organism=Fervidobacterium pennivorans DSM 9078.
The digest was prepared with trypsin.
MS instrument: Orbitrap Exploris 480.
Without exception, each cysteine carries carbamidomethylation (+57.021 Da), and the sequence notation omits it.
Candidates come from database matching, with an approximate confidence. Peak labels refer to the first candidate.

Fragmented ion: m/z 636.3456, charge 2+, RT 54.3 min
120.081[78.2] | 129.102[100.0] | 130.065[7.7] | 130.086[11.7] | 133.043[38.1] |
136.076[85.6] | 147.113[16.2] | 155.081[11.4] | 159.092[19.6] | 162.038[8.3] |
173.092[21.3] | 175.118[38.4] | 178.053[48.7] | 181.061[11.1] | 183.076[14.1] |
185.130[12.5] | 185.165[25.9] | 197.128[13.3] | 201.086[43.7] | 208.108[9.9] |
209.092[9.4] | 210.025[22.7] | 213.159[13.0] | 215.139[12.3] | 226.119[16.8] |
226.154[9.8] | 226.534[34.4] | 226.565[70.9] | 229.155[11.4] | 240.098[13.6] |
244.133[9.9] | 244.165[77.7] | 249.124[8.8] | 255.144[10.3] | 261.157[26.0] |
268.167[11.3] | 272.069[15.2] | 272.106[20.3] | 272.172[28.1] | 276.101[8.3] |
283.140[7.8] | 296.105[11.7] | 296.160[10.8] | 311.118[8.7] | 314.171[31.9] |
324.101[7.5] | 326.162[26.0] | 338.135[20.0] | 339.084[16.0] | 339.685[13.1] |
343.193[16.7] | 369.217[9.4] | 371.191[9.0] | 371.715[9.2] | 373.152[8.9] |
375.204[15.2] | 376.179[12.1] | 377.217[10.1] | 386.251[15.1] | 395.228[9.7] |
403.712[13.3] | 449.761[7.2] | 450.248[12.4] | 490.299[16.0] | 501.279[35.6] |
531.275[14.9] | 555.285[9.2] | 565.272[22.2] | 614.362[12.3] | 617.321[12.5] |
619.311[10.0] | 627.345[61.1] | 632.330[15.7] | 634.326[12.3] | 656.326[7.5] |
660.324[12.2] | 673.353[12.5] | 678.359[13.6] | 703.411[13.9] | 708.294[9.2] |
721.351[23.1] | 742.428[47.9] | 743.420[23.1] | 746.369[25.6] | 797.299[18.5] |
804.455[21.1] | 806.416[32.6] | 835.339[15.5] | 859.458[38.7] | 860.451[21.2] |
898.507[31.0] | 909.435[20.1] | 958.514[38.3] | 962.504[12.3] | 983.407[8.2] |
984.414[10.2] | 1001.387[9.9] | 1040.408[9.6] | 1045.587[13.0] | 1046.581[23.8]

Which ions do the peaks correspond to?
y1-H2O: 129.10
precursor-H2O++: 627.35
b2: 201.09
y7: 859.46
y8: 958.51
b3: 314.17
y2: 261.16
y6: 746.37
a2: 173.09
y1: 147.11
b2-H2O: 183.08
y5: 617.32
y3: 376.18
y1-NH3: 130.09
b3-H2O: 296.16
y2-NH3: 244.13
b4-H2O: 395.23

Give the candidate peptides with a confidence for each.
1) EAIVIEQIDNK (almost certain, 99%)
Another precursor seems to contribute: QPELTNVITTR [z=2] - y1 175.12, b2 226.12, y3 377.22, y4 490.30, y6 703.41, y7 804.46, y9 1046.58